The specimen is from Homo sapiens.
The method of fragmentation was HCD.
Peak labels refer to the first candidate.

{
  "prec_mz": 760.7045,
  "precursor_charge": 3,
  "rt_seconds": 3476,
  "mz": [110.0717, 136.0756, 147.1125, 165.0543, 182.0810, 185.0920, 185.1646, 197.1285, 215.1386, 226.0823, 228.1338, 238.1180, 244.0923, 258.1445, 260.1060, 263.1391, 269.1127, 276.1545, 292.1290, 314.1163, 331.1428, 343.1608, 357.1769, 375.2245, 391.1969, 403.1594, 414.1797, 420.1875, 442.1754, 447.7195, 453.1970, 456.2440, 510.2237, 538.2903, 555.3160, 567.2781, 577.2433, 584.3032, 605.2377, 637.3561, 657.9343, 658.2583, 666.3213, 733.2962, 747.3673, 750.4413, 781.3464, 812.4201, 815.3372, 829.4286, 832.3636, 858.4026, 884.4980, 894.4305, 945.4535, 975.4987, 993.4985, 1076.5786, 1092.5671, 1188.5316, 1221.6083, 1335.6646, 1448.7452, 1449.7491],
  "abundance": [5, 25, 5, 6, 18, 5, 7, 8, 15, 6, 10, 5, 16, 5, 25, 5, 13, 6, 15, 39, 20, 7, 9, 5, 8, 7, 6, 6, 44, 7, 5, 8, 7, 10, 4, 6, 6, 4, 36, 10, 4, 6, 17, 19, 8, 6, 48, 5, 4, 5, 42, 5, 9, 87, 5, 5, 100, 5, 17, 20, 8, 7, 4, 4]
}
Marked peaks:
y1 182.0810
y2 269.1127
y4 453.1970
y5 510.2237
y6 666.3213
y7 781.3464
y8 894.4305
y8^2 447.7195
y9 993.4985
y10 1092.5671
y11 1221.6083
y13 1448.7452
b3 314.1163
b4 442.1754
b5 605.2377
b6 733.2962
b7 832.3636
b8 945.4535
b10 1188.5316
y15-H2O^2 829.4286
b7-NH3 815.3372
a4 414.1797
a5 577.2433
internal PS 185.0920
internal NE-H2O 226.0823
internal QV 228.1338
internal NE 244.0923
internal MQ 260.1060
internal QY 292.1290
internal AMQ 331.1428
internal NEV 343.1608
internal LNE 357.1769
internal YQV 391.1969
internal QYQ 420.1875
internal VLNE 456.2440
imm. Y 136.0756
y13 iso1 1449.7491
Leading candidate: [Gln->pyro-Glu]-QAMQYQVLNEVVIDRGPSSY
Confidence in the match: 0.99
PTMs: cyclisation to pyroglutamate on the N-terminus; Monoisotopic mass: 2279.0892 Da; Precursor mass error: +1.1 ppm; Protein: NAD kinase (NADK, O95544); Position in protein: 276-295; Residues the ladder does not order: Q1-M3, P17-S18